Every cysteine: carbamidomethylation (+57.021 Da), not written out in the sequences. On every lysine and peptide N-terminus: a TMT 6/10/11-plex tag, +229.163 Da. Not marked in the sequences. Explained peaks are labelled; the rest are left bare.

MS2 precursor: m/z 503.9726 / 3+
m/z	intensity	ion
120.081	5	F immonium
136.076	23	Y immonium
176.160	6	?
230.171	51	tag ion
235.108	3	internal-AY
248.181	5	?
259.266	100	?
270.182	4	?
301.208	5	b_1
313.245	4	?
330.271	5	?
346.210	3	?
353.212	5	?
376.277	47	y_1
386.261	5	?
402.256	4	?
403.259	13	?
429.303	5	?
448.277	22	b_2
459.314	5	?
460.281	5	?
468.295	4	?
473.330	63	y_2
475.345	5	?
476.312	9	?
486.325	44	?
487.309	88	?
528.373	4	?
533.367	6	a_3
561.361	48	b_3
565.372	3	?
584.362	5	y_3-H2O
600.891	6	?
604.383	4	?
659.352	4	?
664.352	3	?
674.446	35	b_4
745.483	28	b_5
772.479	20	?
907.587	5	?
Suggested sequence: AFIIAYEPK - 0.99
Elemental formula: C68[13C]8H118N12[15N]2O17
Precursor mass error: -3.2 ppm
Share of listed intensity explained: 48%
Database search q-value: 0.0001
Protein: UPF0316 protein YebE (yebE, O34624)
Position in protein: 158-166
Species: Bacillus subtilis
Precursor neutral mass: 1508.896 Da
Order not shown by the fragments: Y6-E7

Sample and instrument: The sample was sourced from Bacillus subtilis PY79. Conditions of this sample: strain: PY79; material: mature spores; extract: high pH reversed-phase peptide fraction; fraction: 6. The proteins were cleaved with trypsin. The mass spectrometer was Orbitrap Fusion.